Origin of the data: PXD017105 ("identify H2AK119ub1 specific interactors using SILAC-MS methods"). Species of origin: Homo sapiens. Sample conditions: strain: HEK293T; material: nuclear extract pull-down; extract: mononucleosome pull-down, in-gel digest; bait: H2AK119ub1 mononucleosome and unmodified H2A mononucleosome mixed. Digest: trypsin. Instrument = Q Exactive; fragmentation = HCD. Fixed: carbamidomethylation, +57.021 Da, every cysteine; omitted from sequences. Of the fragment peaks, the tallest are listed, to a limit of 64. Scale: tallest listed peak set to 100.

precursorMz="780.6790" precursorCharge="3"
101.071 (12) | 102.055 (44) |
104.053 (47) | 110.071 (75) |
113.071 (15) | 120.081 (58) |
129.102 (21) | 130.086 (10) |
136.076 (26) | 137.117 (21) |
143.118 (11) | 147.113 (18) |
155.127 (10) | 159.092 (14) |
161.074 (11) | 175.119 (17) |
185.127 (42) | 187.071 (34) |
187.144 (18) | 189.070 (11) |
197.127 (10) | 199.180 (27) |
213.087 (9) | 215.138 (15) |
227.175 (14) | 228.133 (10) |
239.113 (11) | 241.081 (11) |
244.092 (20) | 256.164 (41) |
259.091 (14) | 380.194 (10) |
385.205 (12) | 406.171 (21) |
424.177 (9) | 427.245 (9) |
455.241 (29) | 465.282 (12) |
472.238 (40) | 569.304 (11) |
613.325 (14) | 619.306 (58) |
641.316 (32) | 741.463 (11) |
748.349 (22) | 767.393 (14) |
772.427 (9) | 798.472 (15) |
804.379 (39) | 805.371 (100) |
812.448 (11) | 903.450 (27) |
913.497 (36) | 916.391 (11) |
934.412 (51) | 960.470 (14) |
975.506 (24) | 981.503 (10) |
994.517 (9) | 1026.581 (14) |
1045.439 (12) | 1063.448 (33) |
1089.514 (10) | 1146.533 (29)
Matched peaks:
185.13 → y1
256.16 → y2
385.21 → y3
472.24 → y4
619.31 → y5
748.35 → y6
805.37 → y7
934.41 → y8
1063.45 → y9
455.24 → b4
641.32 → b5
804.38 → b6
903.45 → b7
960.47 → b8
1089.51 → b9
1146.53 → b10
1045.44 → y9-H2O
427.25 → a4
613.33 → a5
161.07 → internal-GM-CO
187.07 → internal-GE
189.07 → internal-GM
241.08 → internal-EE-H2O
244.09 → internal-GEG
259.09 → internal-EE
102.06 → Imm-E
104.05 → Imm-M
110.07 → Imm-H
120.08 → Imm-F
136.08 → Imm-Y
159.09 → Imm-W
Best hit: AFVHWYVGEGMEEGEFSEAR[Label:13C(6)15N(4)] - 0.99
Molecular formula: C99[13C]6H144N22[15N]4O33S; Calculated mass: 2339.0193 Da; Precursor error: -1.7 ppm; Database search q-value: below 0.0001; Neutral mass: 2339.015 Da; Stretches of unproven order: A1-H4